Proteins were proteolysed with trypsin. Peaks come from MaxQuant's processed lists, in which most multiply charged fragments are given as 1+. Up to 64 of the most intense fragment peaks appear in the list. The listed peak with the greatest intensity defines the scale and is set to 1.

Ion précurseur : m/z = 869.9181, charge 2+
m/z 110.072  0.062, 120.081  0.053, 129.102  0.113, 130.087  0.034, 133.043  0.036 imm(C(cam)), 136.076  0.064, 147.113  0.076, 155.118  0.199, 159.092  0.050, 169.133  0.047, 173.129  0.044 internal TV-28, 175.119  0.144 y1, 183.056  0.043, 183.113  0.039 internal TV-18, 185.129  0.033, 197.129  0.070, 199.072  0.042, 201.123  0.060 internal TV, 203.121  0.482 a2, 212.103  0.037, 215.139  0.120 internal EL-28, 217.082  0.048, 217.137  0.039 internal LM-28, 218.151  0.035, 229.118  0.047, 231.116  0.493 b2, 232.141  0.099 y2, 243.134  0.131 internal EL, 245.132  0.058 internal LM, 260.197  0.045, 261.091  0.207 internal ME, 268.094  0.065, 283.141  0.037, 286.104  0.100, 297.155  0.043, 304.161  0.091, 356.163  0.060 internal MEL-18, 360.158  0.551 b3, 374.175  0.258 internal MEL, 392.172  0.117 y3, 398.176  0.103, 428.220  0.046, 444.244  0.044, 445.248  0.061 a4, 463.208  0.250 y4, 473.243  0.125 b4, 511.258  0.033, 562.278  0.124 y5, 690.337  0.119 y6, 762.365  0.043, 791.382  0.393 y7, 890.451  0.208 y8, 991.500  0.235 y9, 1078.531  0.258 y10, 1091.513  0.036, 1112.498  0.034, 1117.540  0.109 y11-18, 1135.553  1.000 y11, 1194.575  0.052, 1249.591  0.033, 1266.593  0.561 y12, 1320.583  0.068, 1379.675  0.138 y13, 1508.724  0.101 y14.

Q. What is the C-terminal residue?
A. R, arginine.

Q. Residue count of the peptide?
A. It has 16 residues.

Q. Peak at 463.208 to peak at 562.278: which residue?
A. The gap amounts to 99.070; the matching residue is valine (V) at residue mass 99.068.

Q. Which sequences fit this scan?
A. VMELMGSTVTQVAC(+57.02)GR - firm

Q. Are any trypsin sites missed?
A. Zero missed sites.